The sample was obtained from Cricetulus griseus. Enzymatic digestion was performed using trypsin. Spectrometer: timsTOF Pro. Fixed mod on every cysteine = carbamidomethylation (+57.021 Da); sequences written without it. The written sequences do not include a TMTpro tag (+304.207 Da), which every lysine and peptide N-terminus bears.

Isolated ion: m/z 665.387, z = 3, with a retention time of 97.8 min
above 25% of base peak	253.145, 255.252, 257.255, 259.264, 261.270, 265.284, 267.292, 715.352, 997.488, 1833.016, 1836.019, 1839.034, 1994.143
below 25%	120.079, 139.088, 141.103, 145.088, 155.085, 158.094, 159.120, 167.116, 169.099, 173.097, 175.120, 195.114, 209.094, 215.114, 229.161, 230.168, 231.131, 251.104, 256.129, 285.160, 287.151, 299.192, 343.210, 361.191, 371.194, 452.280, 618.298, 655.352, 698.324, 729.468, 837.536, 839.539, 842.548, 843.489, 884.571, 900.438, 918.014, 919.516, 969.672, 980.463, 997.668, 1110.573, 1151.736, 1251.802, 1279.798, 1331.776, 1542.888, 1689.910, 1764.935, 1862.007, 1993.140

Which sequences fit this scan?
FKLPGQPPASMGR 99%

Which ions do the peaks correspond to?
120.079: imm F
158.094: y1-NH3
175.120: y1
215.114: y2-NH3
452.280: b1
618.298: y6
698.324: y7-NH3
715.352: y7
884.571: b2
900.438: y9
969.672: a3
980.463: y10-NH3
997.488: y10
997.668: b3
1110.573: y11
1151.736: b5
1251.802: a6
1279.798: b6
1542.888: y12
1994.143: precursor

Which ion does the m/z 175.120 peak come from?
The ion y1 gives the peak at m/z 175.120; it corresponds to the last residue (R), charge 1+.

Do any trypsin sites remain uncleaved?
n = 1; after K2.